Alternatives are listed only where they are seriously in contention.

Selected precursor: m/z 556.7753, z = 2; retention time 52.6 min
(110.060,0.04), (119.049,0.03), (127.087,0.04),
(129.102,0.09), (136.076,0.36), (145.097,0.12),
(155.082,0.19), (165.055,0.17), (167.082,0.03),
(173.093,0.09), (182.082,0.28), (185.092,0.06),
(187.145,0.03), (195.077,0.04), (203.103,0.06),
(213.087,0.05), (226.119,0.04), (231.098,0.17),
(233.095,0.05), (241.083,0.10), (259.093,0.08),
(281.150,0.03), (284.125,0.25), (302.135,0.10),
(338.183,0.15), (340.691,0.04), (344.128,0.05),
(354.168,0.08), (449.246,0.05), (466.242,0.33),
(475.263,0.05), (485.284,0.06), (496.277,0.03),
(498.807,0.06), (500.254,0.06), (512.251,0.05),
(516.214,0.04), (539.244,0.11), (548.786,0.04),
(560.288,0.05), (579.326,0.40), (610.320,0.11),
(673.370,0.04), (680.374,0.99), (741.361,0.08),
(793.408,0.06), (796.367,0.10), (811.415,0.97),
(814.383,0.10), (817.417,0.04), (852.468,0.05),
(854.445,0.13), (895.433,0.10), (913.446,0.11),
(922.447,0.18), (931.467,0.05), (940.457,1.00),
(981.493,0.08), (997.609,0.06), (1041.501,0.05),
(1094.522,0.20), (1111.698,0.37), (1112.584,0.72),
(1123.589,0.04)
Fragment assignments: 182.082 [y1+ +Y], 338.183 [y2+ +R], 466.242 [y3+ +Q], 579.326 [y4+ +L], 680.374 [y5+ +T], 340.691 [y5++], 811.415 [y6+ +M], 940.457 [y7+ +E], 1041.501 [y8+ +T], 173.093 [b2+ +AT], 302.135 [b3+ +E], 931.467 [b8+], 793.408 [y6-H2O+], 922.447 [y7-H2O+], 512.251 [y8-H2O++], 155.082 [b2-H2O+], 284.125 [b3-H2O+], 516.214 [b5-H2O+], 145.097 [a2+], 203.103 [TE-CO internal], 213.087 [TE-H2O internal], 231.098 [TE internal], 233.095 [MT internal], 136.076 [imm. Y]
Peptide candidates:
1. ATEMTLQRY	99%
Theoretical neutral mass: 1111.5332 Da
Matched intensity: 62%
Protein: Serine/threonine-protein kinase SMG1 (SMG1, Q96Q15)
Protein's organism: Homo sapiens
Precursor neutral mass: 1111.536 Da

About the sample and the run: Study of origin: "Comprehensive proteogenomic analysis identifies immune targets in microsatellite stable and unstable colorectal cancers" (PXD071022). Sample source (organism): Homo sapiens. Experimental condition: material: primary tumor tissue (colon); clinical group: colorectal signet ring cell carcinoma; extract: HLA class I peptides (W6/32 immunoprecipitation). No protease was used to prepare these peptides. Acquisition instrument: Orbitrap Ascend.